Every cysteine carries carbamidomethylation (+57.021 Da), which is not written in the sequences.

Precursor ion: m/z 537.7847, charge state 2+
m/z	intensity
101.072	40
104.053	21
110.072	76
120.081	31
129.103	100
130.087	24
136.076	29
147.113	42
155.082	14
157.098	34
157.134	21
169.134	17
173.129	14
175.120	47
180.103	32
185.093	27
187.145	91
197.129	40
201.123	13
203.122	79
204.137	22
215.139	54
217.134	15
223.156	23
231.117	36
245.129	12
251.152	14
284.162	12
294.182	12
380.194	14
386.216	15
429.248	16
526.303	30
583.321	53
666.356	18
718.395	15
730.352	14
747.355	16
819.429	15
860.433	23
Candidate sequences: {"TLIEDEGAVK": 0.90}
Error: -5.2 ppm | Matched intensity: 32% | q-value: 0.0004 | From protein: Bud site selection protein 7 (NCU04511, Q7RY52) | Location: 647-656 | Neutral mass: 1073.555 Da | Stretches of unproven order: T1-L2, E4-V9
Fragment matches: y1-H2O+ = 129.103 | y1-NH3+ = 130.087 | y1+ = 147.113 | a2+ = 187.145 | b2-H2O+ = 197.129 | b2+ = 215.139 | y7+ = 747.355 | y8+ = 860.433

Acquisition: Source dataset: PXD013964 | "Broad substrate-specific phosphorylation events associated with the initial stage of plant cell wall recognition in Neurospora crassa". The sample analysed here came from Neurospora crassa. Experimental condition: strain: FGSC 2489; genotype: wild type; medium: Vogel's salts, pre-grown on 2% sucrose; treatment: cellobiose; dose: 0.5%; time: 2 minute. Protease used: trypsin. Source instrument: Q Exactive.